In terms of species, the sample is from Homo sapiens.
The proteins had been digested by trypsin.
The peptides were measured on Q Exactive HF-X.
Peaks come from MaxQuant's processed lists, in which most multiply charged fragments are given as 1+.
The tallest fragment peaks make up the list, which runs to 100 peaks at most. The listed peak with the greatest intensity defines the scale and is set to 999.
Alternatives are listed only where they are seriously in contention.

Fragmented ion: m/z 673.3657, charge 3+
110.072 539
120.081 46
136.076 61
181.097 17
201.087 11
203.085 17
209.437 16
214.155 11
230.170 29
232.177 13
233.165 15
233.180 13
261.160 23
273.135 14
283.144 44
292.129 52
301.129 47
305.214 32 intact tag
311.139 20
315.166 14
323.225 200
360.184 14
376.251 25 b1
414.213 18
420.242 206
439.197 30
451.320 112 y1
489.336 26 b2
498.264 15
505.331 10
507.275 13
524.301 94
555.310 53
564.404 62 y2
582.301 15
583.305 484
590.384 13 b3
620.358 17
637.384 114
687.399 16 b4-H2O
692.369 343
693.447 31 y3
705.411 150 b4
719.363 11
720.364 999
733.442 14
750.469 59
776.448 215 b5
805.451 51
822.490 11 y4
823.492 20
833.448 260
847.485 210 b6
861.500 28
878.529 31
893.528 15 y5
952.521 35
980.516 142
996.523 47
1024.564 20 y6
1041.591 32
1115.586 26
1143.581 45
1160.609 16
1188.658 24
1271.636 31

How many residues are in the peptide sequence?
Residue count: 13.

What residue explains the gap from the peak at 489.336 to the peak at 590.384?
That is a gap of 101.048, so it matches threonine (T) (residue mass 101.048).

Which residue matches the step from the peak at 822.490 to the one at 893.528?
The match is alanine (A): gap 71.038, residue mass 71.037.

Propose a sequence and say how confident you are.
1. [TMTpro]-AITDAAM[Oxidation]MAEELK[TMTpro] (85%)
2. [TMTpro]-AITDAAMM[Oxidation]AEELK[TMTpro] (10%)
The fragments leave the site open.

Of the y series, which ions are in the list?
y1, y2, y3, y4, y5 and y6.

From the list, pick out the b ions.
b1, b2, b3, b4, b5 and b6.

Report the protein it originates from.
Myosin-2 (MYH2, Q9UKX2), residues 1764 to 1776; number of other genes with the same peptide: 8.

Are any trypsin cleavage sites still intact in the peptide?
Zero missed sites.